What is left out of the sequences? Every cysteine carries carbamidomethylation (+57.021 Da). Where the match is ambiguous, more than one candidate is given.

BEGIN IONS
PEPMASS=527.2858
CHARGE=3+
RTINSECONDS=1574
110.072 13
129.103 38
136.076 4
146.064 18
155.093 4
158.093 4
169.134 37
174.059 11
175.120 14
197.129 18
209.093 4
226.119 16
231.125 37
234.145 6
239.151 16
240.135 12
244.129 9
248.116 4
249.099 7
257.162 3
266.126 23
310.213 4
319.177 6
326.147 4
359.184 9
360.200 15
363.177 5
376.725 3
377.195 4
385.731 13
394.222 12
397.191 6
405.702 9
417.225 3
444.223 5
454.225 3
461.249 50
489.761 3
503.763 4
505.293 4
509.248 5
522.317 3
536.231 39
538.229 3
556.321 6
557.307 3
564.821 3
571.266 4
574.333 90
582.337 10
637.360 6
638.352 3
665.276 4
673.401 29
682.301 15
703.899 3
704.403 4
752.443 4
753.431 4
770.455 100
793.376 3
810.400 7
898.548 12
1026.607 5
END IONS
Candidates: {"(+43.01)-MNKHQKPVLTGQR": "90%"}
PTMs: carbamylation on the N-terminus
Molecular formula: C66H114N24O19S
Theoretical neutral mass: 1578.8413 Da
Precursor error: -3.6 ppm
Explained intensity: 74%
Bonds covered: 9 of 12
Protein's organism: Homo sapiens
Neutral mass: 1578.836 Da
Peak annotations:
immonium H	110.072
y1-NH3	158.093
PV-CO internal	169.134
y1	175.120
PV internal	197.129
y4^2+	231.125
QK internal	257.162
HQ internal	266.126
PVL internal	310.213
y3	360.200
y7-H2O^2+	376.725
y7^2+	385.731
KHQ internal	394.222
b6-NH3^2+	397.191
b6^2+	405.702
y4-NH3	444.223
b7^2+	454.225
y4	461.249
b8^2+	503.763
y9-NH3^2+	505.293
KHQK internal	522.317
b4-H2O	536.231
y5-H2O	556.321
y5-NH3	557.307
y5	574.333
y10^2+	582.337
b5-NH3	665.276
y6	673.401
b5	682.301
y7-H2O	752.443
y7-NH3	753.431
y7	770.455
b6-NH3	793.376
b6	810.400
y8	898.548
y9	1026.607

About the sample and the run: In terms of species, the sample is from Homo sapiens. Digestion protease: trypsin. Spectra were acquired by HCD fragmentation.